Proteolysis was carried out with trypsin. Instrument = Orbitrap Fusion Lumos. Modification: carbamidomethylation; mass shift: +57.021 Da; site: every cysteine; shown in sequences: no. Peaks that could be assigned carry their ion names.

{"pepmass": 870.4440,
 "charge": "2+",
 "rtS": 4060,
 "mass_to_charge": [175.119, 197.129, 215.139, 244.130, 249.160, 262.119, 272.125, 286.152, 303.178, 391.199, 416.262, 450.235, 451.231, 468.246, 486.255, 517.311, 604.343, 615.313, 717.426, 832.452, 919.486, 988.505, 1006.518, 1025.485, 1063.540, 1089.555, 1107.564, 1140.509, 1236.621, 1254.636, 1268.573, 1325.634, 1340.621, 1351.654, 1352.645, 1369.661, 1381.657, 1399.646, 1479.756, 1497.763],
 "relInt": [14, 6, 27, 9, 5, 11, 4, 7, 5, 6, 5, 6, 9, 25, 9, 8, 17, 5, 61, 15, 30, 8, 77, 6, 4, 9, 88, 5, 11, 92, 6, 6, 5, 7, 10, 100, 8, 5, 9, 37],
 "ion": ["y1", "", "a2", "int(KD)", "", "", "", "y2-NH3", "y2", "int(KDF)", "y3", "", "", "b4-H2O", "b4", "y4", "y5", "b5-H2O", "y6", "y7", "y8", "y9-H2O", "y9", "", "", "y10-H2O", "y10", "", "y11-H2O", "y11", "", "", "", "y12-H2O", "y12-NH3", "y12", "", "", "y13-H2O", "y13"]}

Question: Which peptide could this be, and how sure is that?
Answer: EIKDFTSSDLSTLQR, secure

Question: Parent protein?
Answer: Cytosol aminopeptidase (g.23115, A0A1B6EK62, Cuerna arida), residues 463 to 477.